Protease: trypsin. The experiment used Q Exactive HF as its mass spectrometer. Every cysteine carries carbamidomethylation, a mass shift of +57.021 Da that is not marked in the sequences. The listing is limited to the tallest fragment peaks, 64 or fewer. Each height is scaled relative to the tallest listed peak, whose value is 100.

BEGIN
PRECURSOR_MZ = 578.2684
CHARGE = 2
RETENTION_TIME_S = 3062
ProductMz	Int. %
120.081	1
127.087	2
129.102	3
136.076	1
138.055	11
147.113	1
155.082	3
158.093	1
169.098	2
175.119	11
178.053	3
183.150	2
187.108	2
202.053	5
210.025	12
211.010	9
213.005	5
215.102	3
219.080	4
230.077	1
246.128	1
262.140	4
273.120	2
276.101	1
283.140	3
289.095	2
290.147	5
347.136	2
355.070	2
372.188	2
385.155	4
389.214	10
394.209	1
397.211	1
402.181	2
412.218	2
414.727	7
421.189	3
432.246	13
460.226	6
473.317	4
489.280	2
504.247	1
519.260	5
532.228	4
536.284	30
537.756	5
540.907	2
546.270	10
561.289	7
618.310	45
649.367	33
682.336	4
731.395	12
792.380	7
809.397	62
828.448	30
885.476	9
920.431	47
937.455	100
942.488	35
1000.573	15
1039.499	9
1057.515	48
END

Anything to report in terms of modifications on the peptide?
Yes, it bears oxidation on M2.

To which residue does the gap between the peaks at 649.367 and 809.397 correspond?
Between the peaks lies a gap of 160.030, matching cysteine (C) with carbamidomethylation, for which the residue mass is 160.031.

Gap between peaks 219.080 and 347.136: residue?
Gap of 128.056 observed, consistent with residue mass 128.059 for glutamine (Q).

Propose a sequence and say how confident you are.
AM(+15.99)QCLFVDR (99%)

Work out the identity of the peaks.
mz,ion
175.12,y1
290.15,y2
389.21,y3
536.28,y4
649.37,y5
809.40,y6
937.46,y7
219.08,b2
347.14,b3
158.09,y1-NH3
273.12,y2-NH3
372.19,y3-NH3
519.26,y4-NH3
920.43,y7-NH3
460.23,y7-H2O²⁺
155.08,b2-CH4SO
283.14,b3-CH4SO
546.27,parent-CH4SO²⁺
187.11,int VD-CO
215.10,int VD
276.10,int M(+15.99)Q
289.10,int QC
402.18,int QCL
421.19,int CLF
120.08,imm. F

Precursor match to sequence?
The calculated m/z is 578.2679, so the error is +0.9 ppm.

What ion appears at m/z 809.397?
m/z 809.397 corresponds to y6, i.e. the last 6 residues (CLFVDR), charge 1+.